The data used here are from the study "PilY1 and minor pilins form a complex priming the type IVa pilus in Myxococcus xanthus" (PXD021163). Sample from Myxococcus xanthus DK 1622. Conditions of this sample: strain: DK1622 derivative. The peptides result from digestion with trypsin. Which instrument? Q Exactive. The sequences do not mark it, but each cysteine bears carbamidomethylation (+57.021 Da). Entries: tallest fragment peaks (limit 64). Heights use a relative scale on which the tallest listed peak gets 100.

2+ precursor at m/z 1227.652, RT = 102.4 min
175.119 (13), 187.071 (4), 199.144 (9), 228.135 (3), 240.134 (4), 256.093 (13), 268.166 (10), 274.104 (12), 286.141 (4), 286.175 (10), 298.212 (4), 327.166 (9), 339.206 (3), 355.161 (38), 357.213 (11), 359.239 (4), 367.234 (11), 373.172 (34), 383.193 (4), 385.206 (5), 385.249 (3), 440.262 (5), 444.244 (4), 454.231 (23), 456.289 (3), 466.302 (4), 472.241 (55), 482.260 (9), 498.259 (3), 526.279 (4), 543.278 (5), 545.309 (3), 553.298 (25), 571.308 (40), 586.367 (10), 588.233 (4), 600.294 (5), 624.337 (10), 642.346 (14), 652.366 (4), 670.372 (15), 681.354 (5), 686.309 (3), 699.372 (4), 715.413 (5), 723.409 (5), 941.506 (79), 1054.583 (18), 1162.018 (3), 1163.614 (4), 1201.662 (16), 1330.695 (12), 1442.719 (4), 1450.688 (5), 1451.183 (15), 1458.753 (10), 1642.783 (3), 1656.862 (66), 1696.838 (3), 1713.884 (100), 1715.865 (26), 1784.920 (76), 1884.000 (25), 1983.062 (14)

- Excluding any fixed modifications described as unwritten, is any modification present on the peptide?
  No, none to report.

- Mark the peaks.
  y15 at 1713.884 | y8 at 941.506 | y16 at 1784.920 | y14 at 1656.862 | b5 at 472.241 | b6 at 571.308 | b4-18 at 355.161 | b4 at 373.172 | b6-18 at 553.298 | y17 at 1884.000 | b5-18 at 454.231 | y9 at 1054.583 | y10 at 1201.662 | b7 at 670.372 | y18 at 1983.062 | y1 at 175.119 | b3-18 at 256.093 | y11 at 1330.695 | b3 at 274.104 | int(ASVV) at 357.213 | int(SVV) at 286.175 | y12 at 1458.753 | int(SVV-18) at 268.166 | y5 at 586.367 | int(VV) at 199.144 | int(PTQ) at 327.166 | y6 at 715.413 | b8-18 at 723.409 | a5 at 444.244 | b7-18 at 652.366 | int(VVV) at 298.212 | b2 at 187.071 | y3 at 359.239 | int(LN) at 228.135 | y15-17 at 1696.838

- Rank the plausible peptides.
  DASVVVVAGPTQEFLPEELNALR (confidence 99%)

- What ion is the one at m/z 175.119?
  The peak at m/z 175.119 belongs to y1, i.e. the last residue (R), charge 1+.

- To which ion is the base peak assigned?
  For m/z 1713.884, the assignment is y15: the last 15 residues (GPTQEFLPEELNALR), charge 1+.

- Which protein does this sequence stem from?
  Membrane protein (MXAN_1549, Q1DC22), residues 359 to 381.

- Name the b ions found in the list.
  b2, b3, b4, b5, b6 and b7.